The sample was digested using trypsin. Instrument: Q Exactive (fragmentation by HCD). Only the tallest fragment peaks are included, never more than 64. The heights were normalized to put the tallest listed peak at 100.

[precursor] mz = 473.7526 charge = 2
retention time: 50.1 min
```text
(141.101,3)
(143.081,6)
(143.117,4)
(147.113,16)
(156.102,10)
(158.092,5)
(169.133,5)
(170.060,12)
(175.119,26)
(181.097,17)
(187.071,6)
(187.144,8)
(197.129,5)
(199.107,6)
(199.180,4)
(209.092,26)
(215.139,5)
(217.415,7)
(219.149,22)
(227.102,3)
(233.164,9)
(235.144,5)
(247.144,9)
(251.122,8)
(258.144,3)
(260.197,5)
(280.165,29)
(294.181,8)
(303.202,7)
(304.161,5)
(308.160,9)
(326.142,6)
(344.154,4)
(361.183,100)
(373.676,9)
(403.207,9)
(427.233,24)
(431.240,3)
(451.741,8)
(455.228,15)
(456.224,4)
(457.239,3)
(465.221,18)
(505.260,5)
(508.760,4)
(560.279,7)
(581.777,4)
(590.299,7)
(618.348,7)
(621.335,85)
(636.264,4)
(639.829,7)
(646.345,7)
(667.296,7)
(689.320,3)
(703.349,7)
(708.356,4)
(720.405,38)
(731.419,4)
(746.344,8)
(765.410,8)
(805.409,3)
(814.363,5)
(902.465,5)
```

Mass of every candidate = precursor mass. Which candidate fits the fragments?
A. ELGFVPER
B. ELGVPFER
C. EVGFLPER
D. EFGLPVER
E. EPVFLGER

Pick E, EPVFLGER. The b and y ions that match come to 2 for A, 2 for B, 2 for C, 2 for D and 6 for E.

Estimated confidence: 98%
Fragment assignments:
y1: 175.12
y2: 304.16
y3: 361.18
y5: 621.34
y6: 720.41
b2: 227.10
y1-NH3: 158.09
y3-NH3: 344.15
y4-NH3: 457.24
b2-H2O: 209.09
b3-H2O: 308.16
b4-H2O: 455.23
a2: 199.11
internal-PV-CO: 169.13
internal-GE: 187.07
internal-PV: 197.13
internal-VF-CO: 219.15
internal-VF: 247.14
Likely interfering peptide: AAVYNHFISDGVK (3+, m/z 474.24): b2 143.08, y1 147.11, y3 303.20, y5 505.26, y6 618.35, y7 765.41